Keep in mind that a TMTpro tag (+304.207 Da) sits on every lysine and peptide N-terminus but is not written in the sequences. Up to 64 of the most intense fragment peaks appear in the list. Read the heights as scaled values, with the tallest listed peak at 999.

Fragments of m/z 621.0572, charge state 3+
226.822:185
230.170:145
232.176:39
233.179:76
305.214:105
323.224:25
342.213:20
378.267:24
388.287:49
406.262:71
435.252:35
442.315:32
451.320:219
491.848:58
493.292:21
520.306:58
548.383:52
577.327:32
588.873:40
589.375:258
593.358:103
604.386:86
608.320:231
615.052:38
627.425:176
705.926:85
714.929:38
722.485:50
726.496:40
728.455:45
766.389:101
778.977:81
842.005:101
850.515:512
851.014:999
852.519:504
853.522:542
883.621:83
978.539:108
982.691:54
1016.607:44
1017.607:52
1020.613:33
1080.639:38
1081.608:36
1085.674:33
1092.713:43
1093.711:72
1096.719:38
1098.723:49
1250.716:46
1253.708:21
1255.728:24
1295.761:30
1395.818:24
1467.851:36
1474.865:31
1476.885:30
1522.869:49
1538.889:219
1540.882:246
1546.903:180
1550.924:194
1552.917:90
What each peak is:
451.320: y1 +K
883.621: y2 +K
442.315: y2++
982.691: y3 +V
491.848: y3++
627.425: y6++ +GTL
728.455: y8++ +SD
406.262: b1 +T
493.292: b2 +S
608.320: b3 +D
766.389: b5 +GT
978.539: b7 +LV
705.926: b8++ +K
378.267: a1
615.052: precursor-H2O+++
305.214: intact tag
Proposed sequence: TSDGTLVKK
Estimated confidence: 0.50
Other candidates: TSDGTIVKK - 0.50
Leucine and isoleucine cannot be told apart here.

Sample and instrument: The origin of the sample is Bdellovibrio bacteriovorus HD100. The sample: strain: HD100 and K-12 MG1655; material: cell pellet; genotype: wild type; medium: Ca/HEPES buffer. Protein cleavage by trypsin. MS/MS acquired on Orbitrap Fusion Lumos.